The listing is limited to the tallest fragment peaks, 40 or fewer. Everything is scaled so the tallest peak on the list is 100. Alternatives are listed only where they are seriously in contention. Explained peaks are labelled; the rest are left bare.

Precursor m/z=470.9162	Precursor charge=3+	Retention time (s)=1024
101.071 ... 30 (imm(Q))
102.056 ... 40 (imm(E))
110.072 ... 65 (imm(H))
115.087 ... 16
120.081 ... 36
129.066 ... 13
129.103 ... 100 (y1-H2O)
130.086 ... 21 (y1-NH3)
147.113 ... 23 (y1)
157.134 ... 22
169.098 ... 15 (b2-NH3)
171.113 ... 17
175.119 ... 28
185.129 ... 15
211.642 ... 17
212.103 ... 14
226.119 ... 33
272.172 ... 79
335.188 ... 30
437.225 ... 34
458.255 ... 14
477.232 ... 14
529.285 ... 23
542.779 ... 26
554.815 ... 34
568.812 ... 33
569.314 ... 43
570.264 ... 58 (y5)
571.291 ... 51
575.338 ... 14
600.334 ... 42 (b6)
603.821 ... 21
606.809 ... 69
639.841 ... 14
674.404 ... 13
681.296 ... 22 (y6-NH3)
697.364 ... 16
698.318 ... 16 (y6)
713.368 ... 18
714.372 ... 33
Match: KGTAIELQGHNDK
How sure: 90%
Modifications: none
Calculated monoisotopic mass: 1409.7263 Da
Error: +0.3 ppm
Share of listed intensity explained: 35%
Cleavages seen: 4 of 12
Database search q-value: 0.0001
Order taken from the database: K1-E6, G9-D12

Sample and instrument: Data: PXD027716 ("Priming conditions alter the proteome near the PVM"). The biological material was derived from Mus musculus. Methanol-fixed infected cells (2 h post-infection) stained for GBP2 and T. gondii; AutoSTOMP 2-photon photo-biotinylation of target regions; urea/SDS lysis, streptavidin bead enrichment, SDS elution, trypsin digestion; label-free LC-MS/MS on Q Exactive HF. Conditions of this sample: strain: T. gondii ME49 expressing GFP and luciferase; material: bone marrow-derived dendritic cells; treatment: Toxoplasma gondii infection; time: 2 h post-infection. Protein cleavage by trypsin. Instrument: Q Exactive HF (fragmentation by HCD).